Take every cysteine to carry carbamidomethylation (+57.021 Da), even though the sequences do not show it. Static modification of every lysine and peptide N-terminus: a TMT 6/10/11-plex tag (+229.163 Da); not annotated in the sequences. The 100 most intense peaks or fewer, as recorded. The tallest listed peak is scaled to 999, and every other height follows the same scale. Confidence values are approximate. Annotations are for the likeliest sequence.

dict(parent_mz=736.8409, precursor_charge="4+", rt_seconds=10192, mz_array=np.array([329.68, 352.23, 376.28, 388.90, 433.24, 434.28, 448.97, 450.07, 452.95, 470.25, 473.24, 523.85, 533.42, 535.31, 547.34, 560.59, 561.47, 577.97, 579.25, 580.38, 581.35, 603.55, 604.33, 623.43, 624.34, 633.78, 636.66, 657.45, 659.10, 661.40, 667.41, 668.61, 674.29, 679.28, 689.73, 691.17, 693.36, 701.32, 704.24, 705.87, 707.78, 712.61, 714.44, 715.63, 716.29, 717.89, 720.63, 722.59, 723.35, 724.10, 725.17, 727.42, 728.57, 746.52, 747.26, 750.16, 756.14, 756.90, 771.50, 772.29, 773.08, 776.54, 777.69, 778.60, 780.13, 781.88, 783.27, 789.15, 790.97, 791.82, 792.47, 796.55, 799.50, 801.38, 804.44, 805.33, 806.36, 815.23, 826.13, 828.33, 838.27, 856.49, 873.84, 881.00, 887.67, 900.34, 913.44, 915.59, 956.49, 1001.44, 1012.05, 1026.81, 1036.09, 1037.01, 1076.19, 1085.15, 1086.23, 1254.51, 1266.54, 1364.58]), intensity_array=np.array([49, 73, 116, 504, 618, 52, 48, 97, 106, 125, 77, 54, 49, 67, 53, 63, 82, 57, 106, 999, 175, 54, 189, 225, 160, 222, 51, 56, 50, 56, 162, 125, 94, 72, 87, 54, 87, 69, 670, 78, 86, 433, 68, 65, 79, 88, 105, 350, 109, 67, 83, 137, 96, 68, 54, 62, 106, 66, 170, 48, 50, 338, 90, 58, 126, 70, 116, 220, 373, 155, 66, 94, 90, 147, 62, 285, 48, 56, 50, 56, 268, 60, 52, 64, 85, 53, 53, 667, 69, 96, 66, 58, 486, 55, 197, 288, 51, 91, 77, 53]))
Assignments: 376.28 (y1 +K), 433.24 (y2 +G), 580.38 (y3 +F), 776.54 (y5 +PV), 388.90 (y5(2+)), 452.95 (y6(2+) +Q), 623.43 (y9(2+) +PDE), 790.97 (y12(2+) +PGT[Phospho]), 561.47 (b3 +EDS), 771.50 (b5 +PL), 828.33 (b6 +G), 915.59 (b7 +S), 1364.58 (b11), 956.49 (b16(2+)), 1085.15 (b18(2+) +EQ), 633.78 (b11-H3PO4(2+)), 722.59 (b12-H2O(2+)), 801.38 (b14-H3PO4(2+)), 1036.09 (b18-H3PO4(2+)), 1076.19 (b18-H2O(2+)), 533.42 (a3), 712.61 (prec-H3PO4(4+)), 434.28 (y2 iso1), 581.35 (y3 iso1), 777.69 (y5 iso1)
Best hit: EDSPLGSPGS[Phospho]QPGT[Phospho]PDEQPVFGK (65%); EDSPLGS[Phospho]PGSQPGT[Phospho]PDEQPVFGK (30%)
Species: Mus musculus

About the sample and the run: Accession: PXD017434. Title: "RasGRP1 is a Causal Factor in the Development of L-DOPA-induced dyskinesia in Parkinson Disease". The sample was sourced from Mus musculus. Sample details: material: striatum; treatment: L-DOPA; extract: phosphopeptide enrichment (Fe-NTA). The digesting enzyme was trypsin. MS2 spectra: CID, acquired on Orbitrap Fusion. Fragment m/z values are accurate only to about 0.5.